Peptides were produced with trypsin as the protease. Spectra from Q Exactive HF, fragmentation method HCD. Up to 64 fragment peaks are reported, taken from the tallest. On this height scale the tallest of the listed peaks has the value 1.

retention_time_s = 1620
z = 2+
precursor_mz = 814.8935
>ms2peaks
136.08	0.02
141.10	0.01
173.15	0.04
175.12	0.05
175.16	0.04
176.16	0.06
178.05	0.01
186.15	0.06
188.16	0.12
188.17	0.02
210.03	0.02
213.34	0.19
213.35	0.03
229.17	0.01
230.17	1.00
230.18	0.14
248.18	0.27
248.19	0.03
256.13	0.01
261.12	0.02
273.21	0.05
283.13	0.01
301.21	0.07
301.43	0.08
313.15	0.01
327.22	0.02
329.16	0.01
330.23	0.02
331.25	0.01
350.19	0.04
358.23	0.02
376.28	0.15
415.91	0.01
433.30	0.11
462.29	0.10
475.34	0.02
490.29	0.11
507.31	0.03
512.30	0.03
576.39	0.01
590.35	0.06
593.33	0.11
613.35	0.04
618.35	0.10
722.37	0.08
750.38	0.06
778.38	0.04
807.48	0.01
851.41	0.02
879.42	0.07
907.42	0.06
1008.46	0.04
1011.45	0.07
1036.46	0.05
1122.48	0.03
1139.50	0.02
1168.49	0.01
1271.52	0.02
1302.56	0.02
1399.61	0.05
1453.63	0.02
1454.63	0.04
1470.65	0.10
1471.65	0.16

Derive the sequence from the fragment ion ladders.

The precursor is at m/z 814.8935, its charge is 2+, and its neutral mass is 1627.772 Da.

Series: y; read from: C-terminus; start: water plus a proton (19.018):
y1 376.28: +357.26 = K(+229.16)
y2 433.30: +57.02 = G
y3 593.33: +160.03 = C(+57.02)
y4 722.37: +129.04 = E
y5 851.41: +129.04 = E
y6 1011.45: +160.04 = C(+57.02)
y7 1139.50: +128.05 = Q
y8 1302.56: +163.06 = Y
MH+ minus the last y ion: 326.22 = P with the terminal +229.16

Stepping through the b ions from the N-terminus, beginning from a proton (1.007):
b1 327.22: +326.21 = P with the terminal +229.16
b2 490.29: +163.07 = Y
b3 618.35: +128.06 = Q
b4 778.38: +160.03 = C(+57.02)
b5 907.42: +129.04 = E
b6 1036.46: +129.04 = E
From the final b ion to the whole peptide (MH+ minus water): 574.31 = a gap that this step does not resolve

Match: (tmt)-PYQC(cam)EEC(cam)GK(tmt), calculated mass 1627.774 Da.

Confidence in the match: 0.99
Fragment annotation:
| m/z | ion |
|---|---|
| 136.08 | immonium Y |
| 230.17 | intact tag |
| 327.22 | b1 |
| 376.28 | y1 |
| 433.30 | y2 |
| 462.29 | a2 |
| 490.29 | b2 |
| 590.35 | a3 |
| 593.33 | y3 |
| 618.35 | b3 |
| 722.37 | y4 |
| 750.38 | a4 |
| 778.38 | b4 |
| 851.41 | y5 |
| 879.42 | a5 |
| 907.42 | b5 |
| 1008.46 | a6 |
| 1011.45 | y6 |
| 1036.46 | b6 |
| 1122.48 | y7-17 |
| 1139.50 | y7 |
| 1302.56 | y8 |